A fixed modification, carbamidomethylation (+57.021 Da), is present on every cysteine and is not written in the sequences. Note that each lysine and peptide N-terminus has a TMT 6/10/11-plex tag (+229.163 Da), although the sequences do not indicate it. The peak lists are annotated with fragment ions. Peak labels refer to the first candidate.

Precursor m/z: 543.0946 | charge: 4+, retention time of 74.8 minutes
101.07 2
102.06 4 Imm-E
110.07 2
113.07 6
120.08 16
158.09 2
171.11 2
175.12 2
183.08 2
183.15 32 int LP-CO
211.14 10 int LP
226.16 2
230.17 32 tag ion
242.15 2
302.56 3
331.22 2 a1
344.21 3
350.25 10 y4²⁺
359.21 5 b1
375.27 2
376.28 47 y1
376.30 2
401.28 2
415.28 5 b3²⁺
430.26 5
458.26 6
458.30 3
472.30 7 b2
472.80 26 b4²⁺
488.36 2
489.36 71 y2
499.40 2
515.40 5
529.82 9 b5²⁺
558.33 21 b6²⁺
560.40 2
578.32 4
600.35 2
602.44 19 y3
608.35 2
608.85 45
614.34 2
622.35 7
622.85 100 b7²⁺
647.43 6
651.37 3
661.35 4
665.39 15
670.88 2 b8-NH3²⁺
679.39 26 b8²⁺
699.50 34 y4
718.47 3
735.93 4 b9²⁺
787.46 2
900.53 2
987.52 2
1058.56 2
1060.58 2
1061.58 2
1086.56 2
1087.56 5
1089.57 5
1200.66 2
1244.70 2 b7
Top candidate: ELKDNGELLPILK
Chance of being right: 99%
Calculated monoisotopic mass: 2168.3389 Da
Precursor error: +4.8 ppm
Bond coverage: 12 of 12
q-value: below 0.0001
Protein match: Glutaredoxin-3 (Glrx3, Q9CQM9)
Location: 322-334
Species: Mus musculus
Stretches of unproven order: none

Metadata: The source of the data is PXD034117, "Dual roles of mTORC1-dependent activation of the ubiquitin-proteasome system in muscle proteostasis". organism=Mus musculus. The sample: material: skeletal muscle. Proteolysis: trypsin. Acquired on Q Exactive HF.